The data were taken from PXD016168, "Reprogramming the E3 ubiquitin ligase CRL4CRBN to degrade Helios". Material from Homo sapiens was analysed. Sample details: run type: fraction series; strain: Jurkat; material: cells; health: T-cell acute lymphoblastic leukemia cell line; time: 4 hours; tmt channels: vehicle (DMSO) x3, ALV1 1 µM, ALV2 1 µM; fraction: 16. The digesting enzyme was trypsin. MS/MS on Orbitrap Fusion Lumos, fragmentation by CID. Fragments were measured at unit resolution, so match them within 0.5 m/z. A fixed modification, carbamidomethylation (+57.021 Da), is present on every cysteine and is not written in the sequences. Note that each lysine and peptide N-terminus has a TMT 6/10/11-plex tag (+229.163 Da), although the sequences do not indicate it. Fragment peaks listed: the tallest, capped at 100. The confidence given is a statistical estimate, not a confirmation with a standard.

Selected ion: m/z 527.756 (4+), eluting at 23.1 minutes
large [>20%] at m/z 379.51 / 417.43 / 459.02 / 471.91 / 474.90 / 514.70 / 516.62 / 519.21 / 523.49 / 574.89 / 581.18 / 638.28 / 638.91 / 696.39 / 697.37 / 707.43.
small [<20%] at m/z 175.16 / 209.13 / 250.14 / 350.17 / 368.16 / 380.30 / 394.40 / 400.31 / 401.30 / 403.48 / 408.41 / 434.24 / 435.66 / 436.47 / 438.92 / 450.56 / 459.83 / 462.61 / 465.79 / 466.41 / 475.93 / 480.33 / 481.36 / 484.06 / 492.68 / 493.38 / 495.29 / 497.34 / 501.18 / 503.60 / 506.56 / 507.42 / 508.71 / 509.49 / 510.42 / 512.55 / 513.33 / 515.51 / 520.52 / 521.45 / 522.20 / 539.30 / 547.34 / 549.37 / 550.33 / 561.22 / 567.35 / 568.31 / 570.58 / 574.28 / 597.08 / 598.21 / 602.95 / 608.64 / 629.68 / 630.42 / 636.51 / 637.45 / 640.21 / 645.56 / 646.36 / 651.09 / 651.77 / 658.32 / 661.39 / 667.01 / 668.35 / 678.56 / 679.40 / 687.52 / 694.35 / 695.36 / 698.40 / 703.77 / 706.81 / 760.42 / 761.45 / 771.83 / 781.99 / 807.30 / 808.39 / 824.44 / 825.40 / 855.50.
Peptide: SYSEHDDERVNFPQR [almost certain, 99%]
Mods: only the fixed ones
Intensity explained: 41%
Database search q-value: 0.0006
From protein: Nuclear RNA export factor 1 (NXF1, Q9UBU9)
Taxon: Homo sapiens
Measured neutral mass: 2106.995 Da
Ion assignments:
y(1)	175.16
y(3)	400.31
y(4)	547.34
y(5)	661.39
y(6)	760.42
y(7)++	459.02
y(9)++	581.18
y(10)++	638.28
y(11)++	706.81
y(11)+++	471.91
b(2)	480.33
b(3)	567.35
b(4)	696.39
b(5)++	417.43
b(6)++	474.90
b(8)++	597.08
b(11)+++	521.45
b(12)+++	570.58
b(14)+++	645.56
b(9)+++ or y(7)-NH3++	450.56
y(3) M+1	401.30
b(2) M+1	481.36
b(3) M+1	568.31
b(4) M+1	697.37